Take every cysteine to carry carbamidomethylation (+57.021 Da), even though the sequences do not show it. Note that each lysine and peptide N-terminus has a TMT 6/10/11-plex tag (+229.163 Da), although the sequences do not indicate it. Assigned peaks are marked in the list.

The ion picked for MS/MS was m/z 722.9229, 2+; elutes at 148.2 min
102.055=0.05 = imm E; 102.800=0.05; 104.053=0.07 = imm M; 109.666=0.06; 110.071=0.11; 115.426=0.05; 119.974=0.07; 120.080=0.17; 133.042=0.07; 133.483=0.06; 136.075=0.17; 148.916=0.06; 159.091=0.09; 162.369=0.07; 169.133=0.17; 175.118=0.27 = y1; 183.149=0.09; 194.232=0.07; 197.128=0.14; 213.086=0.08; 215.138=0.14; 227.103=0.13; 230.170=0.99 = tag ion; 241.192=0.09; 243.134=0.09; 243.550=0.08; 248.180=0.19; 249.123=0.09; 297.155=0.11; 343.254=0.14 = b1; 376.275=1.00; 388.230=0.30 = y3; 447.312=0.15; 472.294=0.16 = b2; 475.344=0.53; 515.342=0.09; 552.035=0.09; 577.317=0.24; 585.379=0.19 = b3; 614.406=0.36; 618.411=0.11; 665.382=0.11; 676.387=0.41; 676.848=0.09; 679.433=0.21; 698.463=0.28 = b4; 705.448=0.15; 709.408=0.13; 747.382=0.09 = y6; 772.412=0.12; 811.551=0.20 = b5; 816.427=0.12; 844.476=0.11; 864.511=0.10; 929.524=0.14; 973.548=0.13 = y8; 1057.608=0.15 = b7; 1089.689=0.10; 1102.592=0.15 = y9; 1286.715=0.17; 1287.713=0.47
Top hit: LELLLMDNVR (confident)
Mods: only the fixed ones | Formula: C61[13C]4H114N15[15N]O18S | Calculated mass: 1443.8322 Da | Precursor mass error: -0.7 ppm | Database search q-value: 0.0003 | Measured neutral mass: 1443.831 Da

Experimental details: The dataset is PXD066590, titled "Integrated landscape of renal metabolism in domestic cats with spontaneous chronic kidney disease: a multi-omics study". Derived from Felis catus. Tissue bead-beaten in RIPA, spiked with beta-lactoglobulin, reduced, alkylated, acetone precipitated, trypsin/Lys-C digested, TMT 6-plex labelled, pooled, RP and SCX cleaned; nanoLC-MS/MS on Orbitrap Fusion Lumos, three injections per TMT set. Digestion enzyme: trypsin. Acquisition instrument: Orbitrap Fusion Lumos.